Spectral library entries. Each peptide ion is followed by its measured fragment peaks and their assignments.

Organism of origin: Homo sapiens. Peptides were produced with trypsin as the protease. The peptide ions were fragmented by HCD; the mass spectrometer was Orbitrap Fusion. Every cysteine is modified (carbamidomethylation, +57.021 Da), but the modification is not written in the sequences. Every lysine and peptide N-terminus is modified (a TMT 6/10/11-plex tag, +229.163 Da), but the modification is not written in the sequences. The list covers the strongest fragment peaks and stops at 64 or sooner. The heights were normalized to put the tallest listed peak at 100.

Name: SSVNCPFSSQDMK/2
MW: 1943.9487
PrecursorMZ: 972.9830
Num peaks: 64
108.109 12
108.164 11
108.169 6
138.055 6
149.536 10
149.542 9
149.550 26
149.556 8
149.563 7
149.569 6
173.461 14
175.119 6
176.159 6
230.170 83 intact tag
248.181 14
289.207 7 a(1)
317.202 22 b(1)
376.240 8 a(2)
376.276 41 y(1)
404.234 32 b(2)
475.308 21 a(3)
503.303 34 b(3)
507.316 100 y(2)
589.351 8 a(4)
617.346 48 b(4)
622.343 18 y(3)
657.345 8
662.279 6 internal PFSSQD
749.382 47 a(5)
750.395 20 y(4)
777.377 67 b(5)
837.435 23 y(5)
839.449 6
853.468 8
924.468 40 y(6)
929.610 11
955.469 8
955.577 6
963.976 37 prec-H2O++
964.471 65 prec-NH3++
993.504 12 a(7)
1021.498 22 b(7)
1071.534 11 y(7)
1092.556 16
1108.530 15 b(8)
1150.568 6 y(8)-H2O
1167.573 8 a(9)
1168.587 94 y(8)
1195.560 8 b(9)
1288.683 9
1323.619 7 b(10)
1328.617 27 y(9)
1421.631 6 b(11)-NH3
1438.647 53 b(11)
1442.661 33 y(10)
1541.726 12 y(11)
1569.678 11 b(12)
1587.696 8
1628.760 11 y(12)
1715.797 17
1769.812 7
1770.809 9
1786.830 22
1787.834 53
Estimated probability: 0.99

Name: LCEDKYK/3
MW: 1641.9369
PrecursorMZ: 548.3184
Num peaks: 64
110.071 2
173.150 3
173.455 8
173.465 2
175.119 3
175.156 2
176.160 3
186.153 2
188.160 3
230.170 41 intact tag
248.181 5
274.188 2
315.259 5 a(1)
343.254 9 b(1)
353.910 2
376.276 9 y(1)
416.250 3
448.802 30 y(3)++
493.304 14
503.284 3 b(2)
506.316 7 y(4)++
515.340 2
515.803 2
515.841 5
526.827 5
536.306 2
538.806 3
539.345 4 y(2)
539.818 4
540.312 2
542.317 3 prec-H2O+++
552.811 3 b(5)++
557.349 2
558.352 2
620.344 2
632.327 3 b(3)
634.345 4 b(6)++
642.845 2
643.349 7
650.353 3
650.853 16 y(6)++
659.335 9
679.385 4
707.396 18
734.401 7
734.904 8
738.470 2
739.473 3
742.413 3
742.483 3
742.914 43
743.414 92
744.918 100
747.356 21 b(4)
752.404 2
757.909 2
865.471 3
936.524 9
937.517 14
1143.567 2
1326.697 4
1328.694 8
1332.712 5
1334.706 8
Estimated probability: 0.99

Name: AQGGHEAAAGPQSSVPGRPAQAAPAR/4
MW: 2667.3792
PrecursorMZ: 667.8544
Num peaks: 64
110.071 15 Imm-H
155.081 3 internal GP
173.459 21
175.119 9 y(1)
226.119 6 internal PQ
248.180 4
313.149 3 internal PQS
326.182 6 y(3)-NH3
326.690 36
340.687 49 b(5)++
359.028 6
359.213 5
391.211 25
404.709 4
405.209 100 b(6)++
426.730 5
429.267 3 b(2)
431.722 5 b(7)-H2O++
440.727 95 b(7)++
462.249 3
467.241 3 b(8)-H2O++
475.745 4
476.246 63 b(8)++
486.288 3 b(3)
502.761 3 b(9)-H2O++
511.764 21 b(9)++
524.947 4
530.621 12 y(16)+++
537.794 5 y(11)-NH3++
540.276 18 b(10)++
543.309 24 b(4)
546.307 29 y(11)++
595.843 6 y(12)++
639.357 20 y(13)++
652.829 4 b(12)++
654.387 5
658.836 4
663.351 9 prec-H2O++++
663.600 11 prec-NH3++++
680.370 11 b(5)
682.874 49 y(14)++
738.392 10 y(15)-NH3++
746.903 18 y(15)++
781.435 16 y(8)
781.951 6
786.919 3 y(16)-NH3++
795.430 68 y(16)++
809.410 7 b(6)
815.431 5 y(17)-NH3++
823.940 96 y(17)++
850.949 3 y(18)-NH3++
859.459 75 y(18)++
880.450 10 b(7)
886.967 5
894.977 44 y(19)++
930.496 44 y(20)++
951.486 13 b(8)
977.520 9 y(10)-NH3
986.005 4 y(21)-H2O++
995.015 14 y(21)++
1022.525 13 b(9)
1074.585 16 y(11)-NH3
1079.543 16 b(10)
1928.701 4
Estimated probability: 0.99